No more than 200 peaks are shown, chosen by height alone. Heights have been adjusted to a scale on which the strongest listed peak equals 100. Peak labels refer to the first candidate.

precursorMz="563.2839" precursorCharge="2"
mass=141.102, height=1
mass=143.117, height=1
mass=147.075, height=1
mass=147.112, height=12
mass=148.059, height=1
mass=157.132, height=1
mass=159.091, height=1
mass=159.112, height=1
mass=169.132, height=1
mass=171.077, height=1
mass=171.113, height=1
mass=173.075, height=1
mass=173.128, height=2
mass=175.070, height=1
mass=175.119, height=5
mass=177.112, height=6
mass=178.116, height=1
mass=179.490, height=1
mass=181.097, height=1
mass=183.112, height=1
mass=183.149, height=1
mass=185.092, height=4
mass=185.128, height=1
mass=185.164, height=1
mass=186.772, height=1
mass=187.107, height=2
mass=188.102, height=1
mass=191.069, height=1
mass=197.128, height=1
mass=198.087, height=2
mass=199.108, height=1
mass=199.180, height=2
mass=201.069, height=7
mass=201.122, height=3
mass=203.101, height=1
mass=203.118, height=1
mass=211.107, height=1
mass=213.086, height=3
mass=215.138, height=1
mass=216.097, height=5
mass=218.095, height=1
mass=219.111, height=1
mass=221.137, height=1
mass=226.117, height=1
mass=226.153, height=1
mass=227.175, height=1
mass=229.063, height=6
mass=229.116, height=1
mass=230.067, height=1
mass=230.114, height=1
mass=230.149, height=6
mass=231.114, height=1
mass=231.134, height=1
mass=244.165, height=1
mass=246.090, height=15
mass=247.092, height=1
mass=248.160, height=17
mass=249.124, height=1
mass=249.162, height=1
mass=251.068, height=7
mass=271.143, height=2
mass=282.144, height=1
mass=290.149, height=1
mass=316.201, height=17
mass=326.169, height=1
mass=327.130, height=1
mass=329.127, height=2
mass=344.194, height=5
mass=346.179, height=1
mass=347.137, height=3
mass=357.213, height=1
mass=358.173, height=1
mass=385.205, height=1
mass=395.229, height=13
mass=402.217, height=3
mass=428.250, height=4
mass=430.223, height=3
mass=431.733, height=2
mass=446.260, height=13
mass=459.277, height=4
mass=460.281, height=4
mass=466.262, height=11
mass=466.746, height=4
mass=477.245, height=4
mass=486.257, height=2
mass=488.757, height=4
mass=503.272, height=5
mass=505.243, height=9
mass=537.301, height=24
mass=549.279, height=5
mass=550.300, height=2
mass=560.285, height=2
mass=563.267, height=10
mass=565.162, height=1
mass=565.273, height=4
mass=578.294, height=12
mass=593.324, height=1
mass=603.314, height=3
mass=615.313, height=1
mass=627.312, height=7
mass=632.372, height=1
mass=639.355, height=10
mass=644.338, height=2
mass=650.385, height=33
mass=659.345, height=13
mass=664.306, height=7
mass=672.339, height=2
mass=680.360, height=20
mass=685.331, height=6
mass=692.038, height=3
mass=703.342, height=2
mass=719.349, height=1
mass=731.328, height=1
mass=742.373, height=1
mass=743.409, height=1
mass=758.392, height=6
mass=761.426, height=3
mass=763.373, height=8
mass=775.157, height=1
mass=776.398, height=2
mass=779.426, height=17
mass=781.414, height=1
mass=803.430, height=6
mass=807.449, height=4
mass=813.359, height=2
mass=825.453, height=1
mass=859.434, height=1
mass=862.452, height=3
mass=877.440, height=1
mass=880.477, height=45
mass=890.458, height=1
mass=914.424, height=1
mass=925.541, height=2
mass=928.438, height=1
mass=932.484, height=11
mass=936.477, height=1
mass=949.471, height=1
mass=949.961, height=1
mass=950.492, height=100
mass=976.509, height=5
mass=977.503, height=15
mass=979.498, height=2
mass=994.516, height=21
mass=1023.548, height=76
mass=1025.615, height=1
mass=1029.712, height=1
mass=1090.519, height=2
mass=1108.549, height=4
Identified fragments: 147.112 [y1 +K], 248.160 [y2 +T], 395.229 [y3 +F], 466.262 [y4 +A], 537.301 [y5 +A], 650.385 [y6 +L], 779.426 [y7 +E], 880.477 [y8 +T], 994.516 [y9 +N], 246.090 [b2 +MN], 347.137 [b3 +T], 230.149 [y2-H2O], 231.134 [y2-NH3], 632.372 [y6-H2O], 431.733 [y8-H2O++], 976.509 [y9-H2O], 488.757 [y9-H2O++], 229.063 [b2-NH3], 329.127 [b3-H2O], 218.095 [a2], 290.149 [int. AAF], 385.205 [int. ELAA], 230.067 [b2-NH3 isotope], 247.092 [b2 isotope], 249.162 [y2 isotope]
Best match: MNTELAAFTK [99%]
Chemical formula: C49H80N12O16S | Calculated mass: 1124.5536 Da | Precursor error: -0.3 ppm | Share of listed intensity explained: 31% | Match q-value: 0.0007 | Taxon: Homo sapiens | Neutral mass: 1124.553 Da | Order not shown by the fragments: none

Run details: The biological material was derived from Homo sapiens. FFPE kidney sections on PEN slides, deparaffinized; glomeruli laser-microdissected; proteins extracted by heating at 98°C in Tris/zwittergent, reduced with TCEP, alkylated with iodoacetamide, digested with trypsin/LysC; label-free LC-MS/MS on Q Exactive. Enzymatic digestion was performed using trypsin. Run on Q Exactive.